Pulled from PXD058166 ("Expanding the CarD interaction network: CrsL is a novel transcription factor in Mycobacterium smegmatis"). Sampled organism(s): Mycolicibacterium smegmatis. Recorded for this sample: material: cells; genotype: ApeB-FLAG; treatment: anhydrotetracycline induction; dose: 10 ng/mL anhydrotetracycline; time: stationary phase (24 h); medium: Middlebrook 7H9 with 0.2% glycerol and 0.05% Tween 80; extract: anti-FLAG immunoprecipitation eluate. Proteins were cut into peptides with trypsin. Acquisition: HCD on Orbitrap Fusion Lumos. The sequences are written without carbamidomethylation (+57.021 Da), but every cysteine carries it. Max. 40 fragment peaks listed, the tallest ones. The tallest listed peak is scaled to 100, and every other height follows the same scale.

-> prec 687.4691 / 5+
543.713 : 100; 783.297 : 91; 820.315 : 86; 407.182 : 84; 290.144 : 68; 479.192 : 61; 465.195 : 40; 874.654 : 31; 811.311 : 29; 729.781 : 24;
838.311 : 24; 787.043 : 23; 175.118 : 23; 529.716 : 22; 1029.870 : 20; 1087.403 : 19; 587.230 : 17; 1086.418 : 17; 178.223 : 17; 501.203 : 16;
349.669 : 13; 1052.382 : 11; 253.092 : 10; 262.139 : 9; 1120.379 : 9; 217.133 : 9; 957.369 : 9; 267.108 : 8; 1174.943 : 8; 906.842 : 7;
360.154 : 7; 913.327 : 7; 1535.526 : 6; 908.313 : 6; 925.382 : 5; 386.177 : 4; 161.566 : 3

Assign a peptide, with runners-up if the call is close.
NRDDGFDHEPFDDDHYDDHYDDRHDDR [very strong]

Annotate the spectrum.
  543.713 b9²⁺
  783.297 y18³⁺
  820.315 b7
  407.182 y6²⁺
  290.144 y2
  479.192 b8²⁺
  811.311 y12²⁺
  729.781 y11²⁺
  838.311 b14²⁺
  175.118 y1
  1086.418 b9
  501.203 b4
  349.669 y5²⁺
  1052.382 y16²⁺
  253.092 int(DH)
  957.369 b8
  267.108 int(HE)
  906.842 b15²⁺
  360.154 int(PFD)
  386.177 b3